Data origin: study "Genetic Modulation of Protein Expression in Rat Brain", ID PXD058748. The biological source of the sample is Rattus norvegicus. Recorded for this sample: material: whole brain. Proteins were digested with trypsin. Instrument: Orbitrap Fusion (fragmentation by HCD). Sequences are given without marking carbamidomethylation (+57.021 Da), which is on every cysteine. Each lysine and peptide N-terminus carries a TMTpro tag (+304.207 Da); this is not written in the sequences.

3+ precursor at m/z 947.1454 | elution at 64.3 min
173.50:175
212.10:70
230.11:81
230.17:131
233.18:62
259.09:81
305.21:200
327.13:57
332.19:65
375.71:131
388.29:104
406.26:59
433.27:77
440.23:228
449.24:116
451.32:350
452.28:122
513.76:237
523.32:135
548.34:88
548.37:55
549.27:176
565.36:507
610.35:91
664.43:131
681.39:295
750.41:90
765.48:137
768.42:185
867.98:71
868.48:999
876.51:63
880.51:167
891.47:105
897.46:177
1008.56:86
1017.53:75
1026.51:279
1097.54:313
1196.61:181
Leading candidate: FASASEEAVSTQTSMQDTVNK
Certainty: 99%
PTMs: only the fixed ones; Molecular formula: C107[13C]14H197N27[15N]4O44S; Monoisotopic mass: 2838.4202 Da; Error: -2.1 ppm; Share of listed intensity explained: 56%; Bond coverage: 15 of 20; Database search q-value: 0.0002; Precursor neutral mass: 2838.414 Da; Order not shown by the fragments: S10-M15
Assignments:
y1 451.32
y2 565.36
y3 664.43
y4 765.48
y5 880.51
y6 1008.56
b1 452.28
b2 523.32
b3 610.35
b4 681.39
b5 768.42
b6 897.46
b7 1026.51
b8 1097.54
b9 1196.61
y2-NH3 548.34
b5-H2O 750.41
internal-TQ-H2O 212.10
internal-TQ 230.11
internal-EE 259.09
tag ion 305.21